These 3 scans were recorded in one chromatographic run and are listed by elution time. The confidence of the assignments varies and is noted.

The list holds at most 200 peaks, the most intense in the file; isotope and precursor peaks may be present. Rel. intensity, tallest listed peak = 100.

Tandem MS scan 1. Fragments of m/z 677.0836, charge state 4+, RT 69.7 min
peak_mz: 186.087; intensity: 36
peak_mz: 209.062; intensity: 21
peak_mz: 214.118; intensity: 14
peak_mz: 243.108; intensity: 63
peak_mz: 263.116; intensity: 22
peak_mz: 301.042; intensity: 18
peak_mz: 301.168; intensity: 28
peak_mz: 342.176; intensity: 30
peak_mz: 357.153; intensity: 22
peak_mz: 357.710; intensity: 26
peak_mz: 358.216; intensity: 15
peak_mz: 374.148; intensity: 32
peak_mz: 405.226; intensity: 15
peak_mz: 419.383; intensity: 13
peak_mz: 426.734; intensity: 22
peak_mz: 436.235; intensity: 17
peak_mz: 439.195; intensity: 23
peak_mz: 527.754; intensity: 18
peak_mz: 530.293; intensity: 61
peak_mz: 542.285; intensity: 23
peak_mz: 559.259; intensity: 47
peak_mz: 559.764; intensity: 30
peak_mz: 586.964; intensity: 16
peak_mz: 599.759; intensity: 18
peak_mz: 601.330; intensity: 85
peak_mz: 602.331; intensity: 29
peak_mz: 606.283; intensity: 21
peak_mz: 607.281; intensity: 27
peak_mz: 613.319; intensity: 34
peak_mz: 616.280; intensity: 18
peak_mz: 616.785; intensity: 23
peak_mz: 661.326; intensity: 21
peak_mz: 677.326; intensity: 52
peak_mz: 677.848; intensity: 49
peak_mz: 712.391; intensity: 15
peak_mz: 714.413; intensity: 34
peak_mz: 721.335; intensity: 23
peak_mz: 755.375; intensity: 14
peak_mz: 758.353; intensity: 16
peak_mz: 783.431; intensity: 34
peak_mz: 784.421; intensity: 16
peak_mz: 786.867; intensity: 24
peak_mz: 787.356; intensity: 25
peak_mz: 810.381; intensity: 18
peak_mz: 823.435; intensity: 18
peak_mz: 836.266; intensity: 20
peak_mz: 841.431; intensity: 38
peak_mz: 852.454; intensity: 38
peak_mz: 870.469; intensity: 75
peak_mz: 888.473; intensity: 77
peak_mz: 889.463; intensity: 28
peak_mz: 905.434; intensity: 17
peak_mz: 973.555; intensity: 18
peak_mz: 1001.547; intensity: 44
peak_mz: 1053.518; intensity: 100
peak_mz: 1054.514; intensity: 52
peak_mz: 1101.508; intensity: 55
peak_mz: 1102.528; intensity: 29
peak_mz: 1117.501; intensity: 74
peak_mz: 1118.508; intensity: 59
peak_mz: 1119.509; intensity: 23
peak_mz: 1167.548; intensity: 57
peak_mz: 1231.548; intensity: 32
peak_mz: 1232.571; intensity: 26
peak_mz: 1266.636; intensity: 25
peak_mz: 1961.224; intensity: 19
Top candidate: KSTNVALSSIMGGQVNPDEVAHFM[Oxidation]R picked at isotope +1
Confidence in the match: 0.90
Calculated monoisotopic mass: 2703.3109 Da
Protein: Pyruvate:ferredoxin oxidoreductase alpha subunit (forA, A0A0K2G835)
Protein positions: 418-442
Neutral mass: 2704.305 Da (M+1 peak)
Peaks accounted for: int GQ = 186.087; int NV = 214.118; int GGQ = 243.108; b6++ = 301.168; int QVN = 342.176; b7++ = 357.710; int MGGQ = 374.148; y3-CH4SO = 405.226; b9-NH3++ = 436.235; b5 = 530.293; y4-CH4SO = 542.285; y9++ = 559.259; y9++ iso1 = 559.764; b6 = 601.330; b6 iso1 = 602.331; y4 = 606.283; y10-H2O++ = 607.281; y5-CH4SO = 613.319; y10++ = 616.280; y10++ iso1 = 616.785; y6-CH4SO = 712.391; b7 = 714.413; y12-NH3++ = 721.335; y13++ = 758.353; b8-H2O = 783.431; b8-NH3 = 784.421; y14++ = 786.867; y7-CH4SO = 841.431; b9-H2O = 870.469; b9 = 888.473; y7 = 905.434; b10 = 1001.547; y9 = 1117.501; y9 iso1 = 1118.508; y9 iso2 = 1119.509; y10-CH4SO = 1167.548; y10 = 1231.548

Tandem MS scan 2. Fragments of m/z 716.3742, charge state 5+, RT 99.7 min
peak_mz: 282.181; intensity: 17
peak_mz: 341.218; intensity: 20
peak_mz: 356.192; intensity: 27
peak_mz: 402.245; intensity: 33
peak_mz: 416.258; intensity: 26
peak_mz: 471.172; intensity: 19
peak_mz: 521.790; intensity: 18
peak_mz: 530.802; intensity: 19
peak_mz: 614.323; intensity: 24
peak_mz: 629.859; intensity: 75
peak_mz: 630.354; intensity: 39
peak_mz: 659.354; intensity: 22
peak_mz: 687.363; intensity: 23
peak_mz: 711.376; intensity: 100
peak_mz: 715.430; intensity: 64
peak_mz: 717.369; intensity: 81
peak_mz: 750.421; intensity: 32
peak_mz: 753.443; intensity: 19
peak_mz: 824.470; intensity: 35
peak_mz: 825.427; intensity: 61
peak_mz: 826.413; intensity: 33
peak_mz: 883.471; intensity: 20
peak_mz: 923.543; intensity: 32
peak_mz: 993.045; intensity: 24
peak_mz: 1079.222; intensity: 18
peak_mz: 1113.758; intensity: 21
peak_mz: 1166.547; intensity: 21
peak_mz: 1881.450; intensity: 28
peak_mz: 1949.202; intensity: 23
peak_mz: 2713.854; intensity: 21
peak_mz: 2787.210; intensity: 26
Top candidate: ILQEGGNMAEAVEHLTVAVQLDPTHVASHLALGR picked at isotope +1
Confidence in the match: 0.50
Other candidates: ILQEGGN[Deamidated]MAEAVEHLTVAVQLDPTHVASHLALGR [0.05]; something unlisted [0.45]
Deamidation and a 13C precursor both add about 1 Da.
Neutral mass: 3576.835 Da (M+1 peak)
Peaks accounted for under the best match: int VQL = 341.218; y4 = 416.258; y10-H2O++ = 521.790; y10++ = 530.802; y12++ = 629.859; y13++ = 687.363; y7 = 753.443; y8 = 824.470; y9 = 923.543; y19++ = 993.045

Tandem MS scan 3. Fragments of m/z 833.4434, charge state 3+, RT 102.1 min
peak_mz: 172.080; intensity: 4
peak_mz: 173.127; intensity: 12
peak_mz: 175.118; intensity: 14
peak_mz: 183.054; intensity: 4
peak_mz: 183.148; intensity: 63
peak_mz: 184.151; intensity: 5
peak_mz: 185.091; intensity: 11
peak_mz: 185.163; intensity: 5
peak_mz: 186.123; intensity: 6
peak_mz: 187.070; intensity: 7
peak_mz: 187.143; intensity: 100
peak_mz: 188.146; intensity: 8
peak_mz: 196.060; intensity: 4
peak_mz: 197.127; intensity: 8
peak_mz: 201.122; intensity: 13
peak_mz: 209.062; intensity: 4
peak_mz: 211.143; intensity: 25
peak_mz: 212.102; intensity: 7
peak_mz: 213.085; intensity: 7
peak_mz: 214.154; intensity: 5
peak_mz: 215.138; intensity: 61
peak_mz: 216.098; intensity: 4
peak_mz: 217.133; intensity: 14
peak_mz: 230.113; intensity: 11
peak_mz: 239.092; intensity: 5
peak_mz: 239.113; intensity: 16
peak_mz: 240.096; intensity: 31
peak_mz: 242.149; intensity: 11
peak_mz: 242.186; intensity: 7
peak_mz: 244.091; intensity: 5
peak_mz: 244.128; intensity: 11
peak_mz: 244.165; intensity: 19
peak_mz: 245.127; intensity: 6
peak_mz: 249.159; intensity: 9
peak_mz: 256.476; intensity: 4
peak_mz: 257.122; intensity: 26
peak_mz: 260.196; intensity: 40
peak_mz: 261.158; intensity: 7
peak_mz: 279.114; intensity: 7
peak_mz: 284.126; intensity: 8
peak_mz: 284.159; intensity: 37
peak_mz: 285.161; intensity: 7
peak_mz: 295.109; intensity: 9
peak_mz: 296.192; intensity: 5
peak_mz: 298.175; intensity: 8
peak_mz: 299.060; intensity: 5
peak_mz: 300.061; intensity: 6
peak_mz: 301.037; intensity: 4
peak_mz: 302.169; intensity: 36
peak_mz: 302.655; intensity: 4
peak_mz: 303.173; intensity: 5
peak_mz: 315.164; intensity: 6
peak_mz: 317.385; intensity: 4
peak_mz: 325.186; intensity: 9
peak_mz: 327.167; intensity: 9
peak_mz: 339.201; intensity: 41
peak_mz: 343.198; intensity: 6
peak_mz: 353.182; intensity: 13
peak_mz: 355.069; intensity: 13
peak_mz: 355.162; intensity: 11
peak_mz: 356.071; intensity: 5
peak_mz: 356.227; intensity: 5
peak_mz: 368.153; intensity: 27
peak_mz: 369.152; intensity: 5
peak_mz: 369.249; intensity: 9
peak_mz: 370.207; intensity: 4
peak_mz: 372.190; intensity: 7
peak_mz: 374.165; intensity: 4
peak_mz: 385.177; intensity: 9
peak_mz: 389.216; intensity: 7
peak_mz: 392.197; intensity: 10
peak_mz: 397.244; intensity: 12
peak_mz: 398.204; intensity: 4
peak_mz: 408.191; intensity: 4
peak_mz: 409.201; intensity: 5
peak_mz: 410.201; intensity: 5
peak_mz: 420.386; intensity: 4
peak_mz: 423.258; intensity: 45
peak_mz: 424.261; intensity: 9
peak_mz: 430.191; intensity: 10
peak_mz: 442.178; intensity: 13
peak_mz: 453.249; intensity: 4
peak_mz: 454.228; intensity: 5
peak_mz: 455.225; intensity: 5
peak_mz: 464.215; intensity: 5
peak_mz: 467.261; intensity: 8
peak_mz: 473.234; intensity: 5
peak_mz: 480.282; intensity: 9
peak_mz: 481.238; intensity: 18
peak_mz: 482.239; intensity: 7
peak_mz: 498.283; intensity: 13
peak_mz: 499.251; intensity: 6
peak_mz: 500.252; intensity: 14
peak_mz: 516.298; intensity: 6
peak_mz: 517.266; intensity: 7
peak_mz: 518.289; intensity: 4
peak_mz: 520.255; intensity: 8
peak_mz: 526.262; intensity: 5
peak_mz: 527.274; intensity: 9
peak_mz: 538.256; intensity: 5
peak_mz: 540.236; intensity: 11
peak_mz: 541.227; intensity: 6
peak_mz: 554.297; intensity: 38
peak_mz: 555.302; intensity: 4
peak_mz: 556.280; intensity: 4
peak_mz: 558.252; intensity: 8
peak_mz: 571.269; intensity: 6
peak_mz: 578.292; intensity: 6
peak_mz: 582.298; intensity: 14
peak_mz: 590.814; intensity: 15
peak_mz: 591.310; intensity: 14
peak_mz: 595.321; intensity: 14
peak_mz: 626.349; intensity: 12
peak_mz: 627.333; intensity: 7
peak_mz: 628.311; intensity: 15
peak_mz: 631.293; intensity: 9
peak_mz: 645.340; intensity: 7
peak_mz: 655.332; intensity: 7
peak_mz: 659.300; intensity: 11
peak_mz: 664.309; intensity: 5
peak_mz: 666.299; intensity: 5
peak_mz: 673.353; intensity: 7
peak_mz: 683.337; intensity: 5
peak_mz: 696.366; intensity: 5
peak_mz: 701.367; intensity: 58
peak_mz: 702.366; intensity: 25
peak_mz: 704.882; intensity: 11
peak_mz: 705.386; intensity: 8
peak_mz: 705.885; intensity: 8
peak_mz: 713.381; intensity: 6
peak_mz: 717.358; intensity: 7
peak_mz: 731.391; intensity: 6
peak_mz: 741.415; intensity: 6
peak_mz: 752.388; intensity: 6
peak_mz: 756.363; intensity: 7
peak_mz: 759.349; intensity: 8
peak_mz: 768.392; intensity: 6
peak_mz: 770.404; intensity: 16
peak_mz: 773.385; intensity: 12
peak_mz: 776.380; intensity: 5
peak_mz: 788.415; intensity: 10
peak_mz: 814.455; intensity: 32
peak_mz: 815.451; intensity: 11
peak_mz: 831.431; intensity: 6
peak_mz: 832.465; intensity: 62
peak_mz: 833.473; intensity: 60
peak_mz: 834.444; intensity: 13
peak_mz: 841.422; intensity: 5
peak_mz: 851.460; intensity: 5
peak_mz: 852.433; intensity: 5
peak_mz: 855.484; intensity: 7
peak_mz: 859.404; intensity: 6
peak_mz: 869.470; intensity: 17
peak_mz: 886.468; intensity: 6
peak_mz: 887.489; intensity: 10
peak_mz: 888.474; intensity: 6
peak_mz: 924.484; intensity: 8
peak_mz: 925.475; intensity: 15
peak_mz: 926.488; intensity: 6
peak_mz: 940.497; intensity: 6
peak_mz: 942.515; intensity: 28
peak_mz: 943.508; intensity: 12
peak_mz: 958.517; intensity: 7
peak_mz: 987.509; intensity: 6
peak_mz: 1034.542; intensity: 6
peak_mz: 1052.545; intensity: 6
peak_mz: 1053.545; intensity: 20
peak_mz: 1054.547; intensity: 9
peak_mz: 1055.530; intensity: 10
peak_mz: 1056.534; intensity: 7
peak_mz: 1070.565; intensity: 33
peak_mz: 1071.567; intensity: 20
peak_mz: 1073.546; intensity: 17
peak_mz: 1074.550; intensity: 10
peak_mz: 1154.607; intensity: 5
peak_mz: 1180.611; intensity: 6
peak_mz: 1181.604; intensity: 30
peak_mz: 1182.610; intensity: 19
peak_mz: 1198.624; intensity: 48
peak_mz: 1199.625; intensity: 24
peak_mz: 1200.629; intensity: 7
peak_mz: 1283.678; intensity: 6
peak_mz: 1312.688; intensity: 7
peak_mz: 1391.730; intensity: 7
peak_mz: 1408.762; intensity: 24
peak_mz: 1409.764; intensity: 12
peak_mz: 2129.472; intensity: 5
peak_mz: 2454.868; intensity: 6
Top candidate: TLSLTQSGVADP[Oxidation]IQQQIFMYLK picked at isotope +1
Confidence in the match: 0.90
Calculated monoisotopic mass: 2496.2934 Da
Protein: Uncharacterized protein (NITMOv2_1415, A0A0K2GB78)
Protein positions: 31-52
Neutral mass: 2497.308 Da (M+1 peak)
Peaks accounted for: int LS-CO = 173.127; int AD = 187.070; a2 = 187.143; a2 iso1 = 188.146; b2-H2O = 197.127; int LS = 201.122; int TQ-H2O = 212.102; int IQ-CO = 214.154; b2 = 215.138; int QS = 216.098; int TQ = 230.113; int IQ = 242.149; y2-H2O = 242.186; int SGV = 244.128; int QQ = 257.122; y2 = 260.196; int IF = 261.158; int FM = 279.114; b3-H2O = 284.159; b3-H2O iso1 = 285.161; int MY = 295.109; b3 = 302.169; b3 iso1 = 303.173; int SGVA = 315.164; int LTQ-H2O = 325.186; int LTQ = 343.198; int IQQ = 370.207; int TQSG = 374.165; int QIF = 389.216; int IFM = 392.197; b4-H2O = 397.244; int MYL = 408.191; y3 = 423.258; y3 iso1 = 424.261; int FMY = 442.178; b5-H2O = 498.283; b5 = 516.298; int QIFM = 520.255; y8-NH3++ = 527.274; y4 = 554.297; y4 iso1 = 555.302; b6-H2O = 626.349; b6-NH3 = 627.333; y5 = 701.367; y5 iso1 = 702.366; b7-H2O = 713.381; b7 = 731.391; y12++ = 770.404; b8 = 788.415; y6 = 814.455; y6 iso1 = 815.451; b9-H2O = 869.470; b9 = 887.489; y7-NH3 = 925.475; b10-H2O = 940.497; y7 = 942.515; b10 = 958.517; y8-NH3 = 1053.545; y8-NH3 iso1 = 1054.547; b11-H2O = 1055.530; b11-H2O iso1 = 1056.534; y8 = 1070.565; y8 iso1 = 1071.567; b11 = 1073.546; b11 iso1 = 1074.550; y9-NH3 = 1181.604; y9-NH3 iso1 = 1182.610; y9 = 1198.624; y9 iso1 = 1199.625; y9 iso2 = 1200.629

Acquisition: Derived from Nitrospira moscoviensis. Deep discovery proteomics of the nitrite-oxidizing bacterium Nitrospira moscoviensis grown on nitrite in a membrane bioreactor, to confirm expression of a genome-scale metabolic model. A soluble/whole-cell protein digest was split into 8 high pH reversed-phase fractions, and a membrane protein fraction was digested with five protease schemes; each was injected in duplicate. Recorded for this sample: run type: fraction series; strain: M-1; genome: NZ_CP011801.1; material: cells; medium: NOB mineral salts medium with nitrite; setting: membrane bioreactor, steady state; extract: soluble protein fraction, high pH reversed-phase fractionated; fraction: high pH fraction 7. Proteolysis was carried out with trypsin. The mass spectrometer used for acquisition was Q Exactive.